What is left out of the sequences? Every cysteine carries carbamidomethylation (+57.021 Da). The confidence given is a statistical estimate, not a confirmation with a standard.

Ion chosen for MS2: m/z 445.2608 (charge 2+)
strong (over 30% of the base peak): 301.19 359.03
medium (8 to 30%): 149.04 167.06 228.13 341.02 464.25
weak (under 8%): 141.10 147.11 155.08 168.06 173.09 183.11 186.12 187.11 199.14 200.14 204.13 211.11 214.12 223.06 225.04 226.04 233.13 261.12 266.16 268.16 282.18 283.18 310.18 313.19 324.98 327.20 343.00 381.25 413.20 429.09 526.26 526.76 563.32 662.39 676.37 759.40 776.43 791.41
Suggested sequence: INVVYPGK, 99%
Elemental formula: C42H68N10O11
Monoisotopic mass: 888.5069 Da
Mass error: +0.2 ppm
Intensity explained: 43%
Neutral mass: 888.507 Da
Order taken from the database: none
Marked peaks: y(1) at 147.11, y(2)-H2O at 186.12, y(2)-NH3 at 187.11, a(2) at 200.14, y(2) at 204.13, b(2)-NH3 at 211.11, b(2) at 228.13, y(3)-H2O at 283.18, y(3) at 301.19, b(3)-NH3 at 310.18, int(NVV) at 313.19, b(3) at 327.20, y(4) at 464.25, y(5) at 563.32, y(6) at 662.39, y(7)-NH3 at 759.40, y(7) at 776.43

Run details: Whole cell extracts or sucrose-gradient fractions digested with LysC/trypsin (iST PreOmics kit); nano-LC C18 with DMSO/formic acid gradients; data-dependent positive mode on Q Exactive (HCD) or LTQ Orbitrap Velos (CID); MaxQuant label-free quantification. Sample details: organism: Bdellovibrio bacteriovorus; material: cells; extract: whole cell extract; method: Q Exactive, HCD, 120 min gradient. Proteins were cut into peptides with trypsin. Ion dissociation was performed by HCD.